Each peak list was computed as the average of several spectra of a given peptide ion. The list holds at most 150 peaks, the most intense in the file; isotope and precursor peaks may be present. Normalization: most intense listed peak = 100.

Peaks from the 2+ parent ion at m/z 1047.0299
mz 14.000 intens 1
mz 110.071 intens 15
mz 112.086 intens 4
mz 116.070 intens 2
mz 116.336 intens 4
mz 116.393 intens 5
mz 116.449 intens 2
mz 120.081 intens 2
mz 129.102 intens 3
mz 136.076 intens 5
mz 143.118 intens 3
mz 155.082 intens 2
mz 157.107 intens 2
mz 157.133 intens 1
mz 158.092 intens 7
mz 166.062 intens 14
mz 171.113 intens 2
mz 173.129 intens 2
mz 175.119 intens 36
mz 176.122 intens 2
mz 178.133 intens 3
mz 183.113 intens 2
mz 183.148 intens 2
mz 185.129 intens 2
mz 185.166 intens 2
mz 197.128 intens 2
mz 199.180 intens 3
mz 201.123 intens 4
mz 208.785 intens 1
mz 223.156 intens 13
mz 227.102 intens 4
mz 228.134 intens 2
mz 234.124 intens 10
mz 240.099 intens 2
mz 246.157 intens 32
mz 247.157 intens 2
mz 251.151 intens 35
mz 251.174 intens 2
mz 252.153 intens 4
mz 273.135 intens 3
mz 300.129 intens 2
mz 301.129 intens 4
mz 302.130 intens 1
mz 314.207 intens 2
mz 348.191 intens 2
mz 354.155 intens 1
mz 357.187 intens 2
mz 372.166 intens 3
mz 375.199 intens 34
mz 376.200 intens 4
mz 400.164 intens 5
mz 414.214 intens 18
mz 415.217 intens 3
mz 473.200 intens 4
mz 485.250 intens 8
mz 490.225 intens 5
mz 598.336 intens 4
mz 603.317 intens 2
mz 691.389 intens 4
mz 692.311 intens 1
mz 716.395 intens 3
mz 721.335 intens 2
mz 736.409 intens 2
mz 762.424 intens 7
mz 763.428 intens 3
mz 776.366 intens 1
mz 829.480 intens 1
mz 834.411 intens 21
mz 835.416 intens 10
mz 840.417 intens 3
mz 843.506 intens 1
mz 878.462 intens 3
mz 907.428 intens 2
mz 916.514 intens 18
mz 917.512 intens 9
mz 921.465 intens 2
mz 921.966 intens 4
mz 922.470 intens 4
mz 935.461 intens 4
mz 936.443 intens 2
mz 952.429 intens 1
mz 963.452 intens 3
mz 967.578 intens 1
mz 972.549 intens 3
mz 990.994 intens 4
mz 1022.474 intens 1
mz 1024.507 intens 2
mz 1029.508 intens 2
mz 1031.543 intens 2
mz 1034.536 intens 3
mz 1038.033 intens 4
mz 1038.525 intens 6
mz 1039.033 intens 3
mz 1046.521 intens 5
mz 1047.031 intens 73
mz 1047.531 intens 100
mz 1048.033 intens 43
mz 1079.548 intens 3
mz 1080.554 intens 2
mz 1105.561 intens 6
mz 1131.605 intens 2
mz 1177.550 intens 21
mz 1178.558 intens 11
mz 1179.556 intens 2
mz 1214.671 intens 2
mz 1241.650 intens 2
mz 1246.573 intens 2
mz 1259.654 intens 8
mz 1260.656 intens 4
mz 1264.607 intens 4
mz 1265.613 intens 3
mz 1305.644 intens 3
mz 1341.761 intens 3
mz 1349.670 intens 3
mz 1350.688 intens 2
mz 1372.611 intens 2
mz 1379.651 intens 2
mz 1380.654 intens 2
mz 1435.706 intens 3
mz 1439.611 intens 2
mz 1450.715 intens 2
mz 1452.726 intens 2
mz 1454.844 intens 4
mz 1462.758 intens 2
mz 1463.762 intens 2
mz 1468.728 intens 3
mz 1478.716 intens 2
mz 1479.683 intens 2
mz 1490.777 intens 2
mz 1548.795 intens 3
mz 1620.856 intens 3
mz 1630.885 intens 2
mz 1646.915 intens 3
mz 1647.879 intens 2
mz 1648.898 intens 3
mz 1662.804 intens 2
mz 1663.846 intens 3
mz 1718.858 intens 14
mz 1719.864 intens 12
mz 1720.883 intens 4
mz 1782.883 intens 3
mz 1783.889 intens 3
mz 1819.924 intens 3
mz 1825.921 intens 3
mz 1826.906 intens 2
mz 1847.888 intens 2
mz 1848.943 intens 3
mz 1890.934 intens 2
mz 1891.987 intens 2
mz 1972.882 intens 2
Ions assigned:
  175.119 y1 +R
  246.157 y2 +A
  375.199 y3 +E
  490.225 y4 +D
  603.317 y5 +I
  716.395 y6 +L
  829.480 y7 +I
  916.514 y8 +S
  1031.543 y9 +D
  1259.654 y11 +EV
  840.417 y15++
  921.966 y16++ +Y
  251.151 b2 +LH
  414.214 b3 +Y
  485.250 b4 +A
  598.336 b5 +L
  834.411 b7 +VD[Cation:Na]
  963.452 b8 +E
  1177.550 b10 +VD
  1718.858 b15
  1847.888 b16 +E
  157.107 y1-H2O
  158.092 y1-NH3
  357.187 y3-H2O
  473.200 y4-NH3
  1241.650 y11-H2O
  1379.651 y12-NH3
  1478.716 y13-NH3
  1662.804 y15-NH3
  1246.573 b11-H2O
  223.156 a2
  935.461 a8
  1819.924 a16
  1038.033 p-H2O++
  1038.525 p-NH3++
  1047.031 p++
  157.133 AL-CO internal
  173.129 SI-CO internal
  183.113 SI-H2O internal
  185.129 AL internal
  201.123 SI internal
  273.135 HY-CO internal
  301.129 HY internal
  302.130 VDS internal
  314.207 SIL internal
  348.191 YAL internal
  372.166 HYA internal
  415.217 VDSI internal
  110.071 Imm-H
  112.086 Imm-R-NH3
  136.076 Imm-Y
  176.122 y1 M+1
  247.157 y2 M+1
  252.153 b2 M+1
  376.200 y3 M+1
  835.416 b7 M+1
  917.512 y8 M+1
  922.470 y16++ M+1
  1039.033 p-NH3++ M+1
  1047.531 p++ M+1
  1048.033 p++ M+2
  1178.558 b10 M+1
  1179.556 b10 M+2
  1260.656 y11 M+1
  1380.654 y12-NH3 M+1
  1719.864 b15 M+1
  1720.883 b15 M+2
Peptide: LHYALVDEVDSILIDEAR plus a sodium ion in place of a proton (+21.982 Da), site not determined, 0.99
Source protein: Protein translocase subunit SecA (secA, P10408) | Protein positions: 203-220 | Species: Escherichia coli

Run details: In terms of species, the sample is from Escherichia coli. Spectra were acquired by HCD fragmentation.